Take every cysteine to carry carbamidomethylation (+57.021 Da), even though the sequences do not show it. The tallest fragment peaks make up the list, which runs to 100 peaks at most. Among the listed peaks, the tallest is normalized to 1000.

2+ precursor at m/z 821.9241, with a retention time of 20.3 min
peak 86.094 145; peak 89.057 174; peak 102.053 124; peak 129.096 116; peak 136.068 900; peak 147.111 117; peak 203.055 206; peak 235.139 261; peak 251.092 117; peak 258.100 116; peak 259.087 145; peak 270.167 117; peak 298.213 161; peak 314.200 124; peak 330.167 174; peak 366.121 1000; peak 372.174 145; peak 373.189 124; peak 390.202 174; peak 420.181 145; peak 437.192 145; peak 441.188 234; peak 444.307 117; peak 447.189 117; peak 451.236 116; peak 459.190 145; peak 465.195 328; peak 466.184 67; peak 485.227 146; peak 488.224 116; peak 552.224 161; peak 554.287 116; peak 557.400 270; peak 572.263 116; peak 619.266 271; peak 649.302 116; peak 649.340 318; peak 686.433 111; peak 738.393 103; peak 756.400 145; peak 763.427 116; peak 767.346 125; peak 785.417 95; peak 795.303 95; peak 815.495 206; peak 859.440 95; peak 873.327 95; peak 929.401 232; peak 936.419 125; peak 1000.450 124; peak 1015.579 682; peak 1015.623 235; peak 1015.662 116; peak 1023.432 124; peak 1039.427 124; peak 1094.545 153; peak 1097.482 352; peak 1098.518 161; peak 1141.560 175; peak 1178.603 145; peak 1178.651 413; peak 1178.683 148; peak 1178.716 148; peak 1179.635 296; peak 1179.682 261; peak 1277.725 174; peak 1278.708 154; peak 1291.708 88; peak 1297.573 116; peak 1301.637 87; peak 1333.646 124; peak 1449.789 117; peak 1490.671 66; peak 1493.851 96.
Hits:
1. SDYVYSIEELIALK | confident, 99%
Calculated monoisotopic mass: 1641.8502 Da | Matched intensity: 25% | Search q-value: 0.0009
Ion assignments: 86.094 (imm L/I), 102.053 (imm E), 147.111 (y1+), 314.200 (y3-NH3+), 366.121 (b3+), 444.307 (y4+), 447.189 (b4-H2O+), 465.195 (b4+), 557.400 (y5+), 686.433 (y6+), 815.495 (y7+), 1015.623 (y9+), 1178.651 (y10+), 1277.725 (y11+)

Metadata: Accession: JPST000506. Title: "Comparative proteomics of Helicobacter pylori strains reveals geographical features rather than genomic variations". Recorded for this sample: organism: Helicobacter pylori. Digestion: trypsin.